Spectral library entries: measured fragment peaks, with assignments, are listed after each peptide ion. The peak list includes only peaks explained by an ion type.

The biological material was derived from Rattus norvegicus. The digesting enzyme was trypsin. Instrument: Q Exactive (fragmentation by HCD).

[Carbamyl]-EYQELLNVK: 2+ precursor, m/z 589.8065
mass: 1006.553; int: 35; id: y8
mass: 843.494; int: 42; id: y7
mass: 826.467; int: 65; id: y7-17
mass: 825.481; int: 7; id: y7-18
mass: 715.435; int: 100; id: y6
mass: 698.415; int: 6; id: y6-17
mass: 697.425; int: 15; id: y6-18
mass: 593.219; int: 21; id: b4
mass: 586.392; int: 59; id: y5
mass: 581.297; int: 5; id: precursor-17^2
mass: 576.197; int: 5; id: b4-17
mass: 534.252; int: 7; id: YQEL internal
mass: 495.270; int: 2; id: y8-17^2
mass: 484.277; int: 4; id: QELL internal
mass: 473.308; int: 64; id: y4
mass: 470.260; int: 7; id: ELLN internal
mass: 464.177; int: 7; id: b3
mass: 456.281; int: 7; id: y4-17
mass: 447.154; int: 5; id: b3-17
mass: 440.286; int: 6; id: LLNV internal
mass: 421.172; int: 33; id: YQE internal
mass: 413.245; int: 25; id: y7-18^2
mass: 403.161; int: 17; id: YQE-18 internal
mass: 371.191; int: 11; id: QEL internal
mass: 360.224; int: 69; id: y3
mass: 356.218; int: 6; id: ELL internal
mass: 353.183; int: 4; id: QEL-18 internal
mass: 343.197; int: 19; id: y3-17
mass: 341.218; int: 14; id: LLN internal
mass: 338.207; int: 7; id: ELL-18 internal
mass: 336.119; int: 15; id: b2
mass: 327.202; int: 6; id: LNV internal
mass: 318.109; int: 8; id: b2-18
mass: 292.129; int: 54; id: YQ internal
mass: 258.108; int: 25; id: QE internal
mass: 246.181; int: 31; id: y2
mass: 243.134; int: 10; id: EL internal
mass: 240.098; int: 6; id: QE-18 internal
mass: 228.170; int: 2; id: y2-18
mass: 228.134; int: 25; id: LN internal
mass: 227.175; int: 5; id: LL internal
mass: 215.139; int: 5; id: EL-28 internal
mass: 214.119; int: 6; id: NV internal
mass: 199.180; int: 6; id: LL-28 internal
mass: 186.124; int: 16; id: NV-28 internal
mass: 173.056; int: 85; id: b1
mass: 147.113; int: 32; id: y1
mass: 145.061; int: 43; id: a1
Assignment confidence: good